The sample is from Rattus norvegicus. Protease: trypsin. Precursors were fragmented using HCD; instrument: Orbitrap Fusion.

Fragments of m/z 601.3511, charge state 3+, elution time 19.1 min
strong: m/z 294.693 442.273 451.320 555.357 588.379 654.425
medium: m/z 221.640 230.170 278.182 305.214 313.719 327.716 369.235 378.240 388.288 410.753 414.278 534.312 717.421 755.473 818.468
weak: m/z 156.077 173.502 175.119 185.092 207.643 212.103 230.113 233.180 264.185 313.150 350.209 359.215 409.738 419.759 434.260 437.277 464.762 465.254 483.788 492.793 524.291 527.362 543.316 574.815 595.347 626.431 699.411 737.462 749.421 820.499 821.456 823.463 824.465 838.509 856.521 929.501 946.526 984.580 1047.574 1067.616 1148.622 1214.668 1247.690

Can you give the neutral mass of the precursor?
Result 1801.031 Da; calc: (m/z − 1.00728) × 3.

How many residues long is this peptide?
10 residues in total.

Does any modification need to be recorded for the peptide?
Yes, specifically a TMTpro tag on the N-terminus and a TMTpro tag on K10.

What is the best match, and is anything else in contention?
{"(tmtpro)-HLVTTQTEHK(tmtpro)": "99%"}

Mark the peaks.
[(212.103, "int. TQ-18"), (221.640, "b1(2+)"), (230.113, "int. TQ"), (278.182, "b2(2+)"), (294.693, "y2(2+)"), (305.214, "tag ion"), (327.716, "b3(2+)"), (350.209, "y3-18(2+)"), (359.215, "y3(2+)"), (369.235, "b4-18(2+)"), (378.240, "b4(2+)"), (409.738, "y4(2+)"), (414.278, "a1"), (419.759, "b5-18(2+)"), (442.273, "b1"), (451.320, "y1"), (464.762, "y5-18(2+)"), (465.254, "y5-17(2+)"), (483.788, "b6-18(2+)"), (492.793, "b6(2+)"), (524.291, "y6(2+)"), (527.362, "a2"), (534.312, "b7-18(2+)"), (543.316, "b7(2+)"), (555.357, "b2"), (574.815, "y7(2+)"), (588.379, "y2"), (595.347, "prec-18(3+)"), (626.431, "a3"), (654.425, "b3"), (699.411, "y3-18"), (717.421, "y3"), (737.462, "b4-18"), (755.473, "b4"), (818.468, "y4"), (838.509, "b5-18"), (856.521, "b5"), (929.501, "y5-17"), (946.526, "y5"), (984.580, "b6"), (1047.574, "y6"), (1067.616, "b7-18"), (1148.622, "y7"), (1214.668, "b8"), (1247.690, "y8")]